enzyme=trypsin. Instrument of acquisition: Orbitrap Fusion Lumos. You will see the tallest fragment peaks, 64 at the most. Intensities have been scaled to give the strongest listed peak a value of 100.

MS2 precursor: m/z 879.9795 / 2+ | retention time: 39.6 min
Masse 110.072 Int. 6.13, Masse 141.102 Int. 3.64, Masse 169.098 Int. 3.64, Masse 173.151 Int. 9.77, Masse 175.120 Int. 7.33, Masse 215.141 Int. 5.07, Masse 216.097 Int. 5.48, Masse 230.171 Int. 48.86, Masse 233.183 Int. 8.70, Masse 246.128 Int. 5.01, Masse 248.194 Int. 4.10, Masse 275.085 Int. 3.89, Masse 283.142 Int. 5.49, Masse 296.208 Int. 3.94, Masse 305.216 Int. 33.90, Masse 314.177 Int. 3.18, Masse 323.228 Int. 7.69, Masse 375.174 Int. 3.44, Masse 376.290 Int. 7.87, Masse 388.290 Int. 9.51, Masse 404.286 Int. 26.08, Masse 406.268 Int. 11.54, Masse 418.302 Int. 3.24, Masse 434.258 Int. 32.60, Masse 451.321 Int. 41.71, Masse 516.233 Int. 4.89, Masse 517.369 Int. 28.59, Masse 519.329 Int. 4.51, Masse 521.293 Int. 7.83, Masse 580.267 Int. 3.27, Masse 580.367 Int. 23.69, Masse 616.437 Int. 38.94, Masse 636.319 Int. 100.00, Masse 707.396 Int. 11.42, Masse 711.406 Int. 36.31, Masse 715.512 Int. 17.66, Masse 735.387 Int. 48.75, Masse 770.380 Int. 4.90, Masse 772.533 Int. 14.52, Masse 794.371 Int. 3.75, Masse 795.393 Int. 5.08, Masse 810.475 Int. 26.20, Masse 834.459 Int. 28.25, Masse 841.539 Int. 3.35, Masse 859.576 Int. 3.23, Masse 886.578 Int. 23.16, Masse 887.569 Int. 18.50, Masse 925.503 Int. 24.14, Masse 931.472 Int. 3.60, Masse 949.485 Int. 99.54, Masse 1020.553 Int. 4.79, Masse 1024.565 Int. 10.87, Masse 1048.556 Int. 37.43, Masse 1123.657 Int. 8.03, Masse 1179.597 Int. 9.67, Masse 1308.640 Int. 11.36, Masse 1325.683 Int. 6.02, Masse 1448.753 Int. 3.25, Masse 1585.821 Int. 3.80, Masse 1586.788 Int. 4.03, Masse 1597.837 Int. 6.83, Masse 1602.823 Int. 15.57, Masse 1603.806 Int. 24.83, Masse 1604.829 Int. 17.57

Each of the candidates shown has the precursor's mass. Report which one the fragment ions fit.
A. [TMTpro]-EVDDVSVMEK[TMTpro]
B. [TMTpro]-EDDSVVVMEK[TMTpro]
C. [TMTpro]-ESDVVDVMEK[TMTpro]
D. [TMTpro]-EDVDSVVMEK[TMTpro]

[TMTpro]-ESDVVDVMEK[TMTpro], listed as C.

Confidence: 0.99
Annotation: 451.321 y1, 580.367 y2, 711.406 y3, 810.475 y4, 925.503 y5, 1024.565 y6, 434.258 b1, 521.293 b2, 636.319 b3, 735.387 b4, 834.459 b5, 949.485 b6, 1048.556 b7, 1179.597 b8, 1308.640 b9, 931.472 b6-H2O, 406.268 a1, 707.396 a4, 1020.553 a7, 305.216 intact tag